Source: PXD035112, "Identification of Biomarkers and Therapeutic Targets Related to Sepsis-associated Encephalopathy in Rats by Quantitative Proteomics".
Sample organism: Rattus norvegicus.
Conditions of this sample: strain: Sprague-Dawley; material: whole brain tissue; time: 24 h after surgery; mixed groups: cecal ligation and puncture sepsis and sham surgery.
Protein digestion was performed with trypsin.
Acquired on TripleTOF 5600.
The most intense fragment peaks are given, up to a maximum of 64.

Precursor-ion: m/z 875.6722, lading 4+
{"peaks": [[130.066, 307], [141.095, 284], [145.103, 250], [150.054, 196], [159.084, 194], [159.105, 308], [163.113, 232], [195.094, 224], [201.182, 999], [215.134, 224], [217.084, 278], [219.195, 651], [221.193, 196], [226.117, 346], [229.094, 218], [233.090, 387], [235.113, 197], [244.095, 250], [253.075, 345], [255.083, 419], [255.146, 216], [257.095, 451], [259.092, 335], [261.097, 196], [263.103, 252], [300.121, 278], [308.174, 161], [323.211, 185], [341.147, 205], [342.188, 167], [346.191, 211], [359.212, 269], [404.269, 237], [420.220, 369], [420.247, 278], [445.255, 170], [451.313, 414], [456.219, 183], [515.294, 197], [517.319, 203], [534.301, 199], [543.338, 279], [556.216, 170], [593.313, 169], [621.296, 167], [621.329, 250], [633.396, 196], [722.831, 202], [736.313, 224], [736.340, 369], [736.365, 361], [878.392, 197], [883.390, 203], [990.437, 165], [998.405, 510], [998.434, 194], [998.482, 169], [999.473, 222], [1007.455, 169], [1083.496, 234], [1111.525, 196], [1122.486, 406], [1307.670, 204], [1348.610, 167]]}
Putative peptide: [+304.2054]-DNSDFDLLTVSETANEPPQDEGNSFNSPR
P(correct): 90%
Modifications: an iTRAQ 8-plex tag on the N-terminus | Calculated monoisotopic mass: 3498.5966 Da | Share of listed intensity explained: 15% | Backbone bonds with an ion: 7 of 28
Annotated peaks:
mz,ion
1007.455,y9
1122.486,y10
722.831,y13(2+)
420.247,b1
736.340,b4
998.434,b6
1111.525,b7
255.146,y2-NH3
456.219,y4-NH3
990.437,y9-NH3
593.313,a3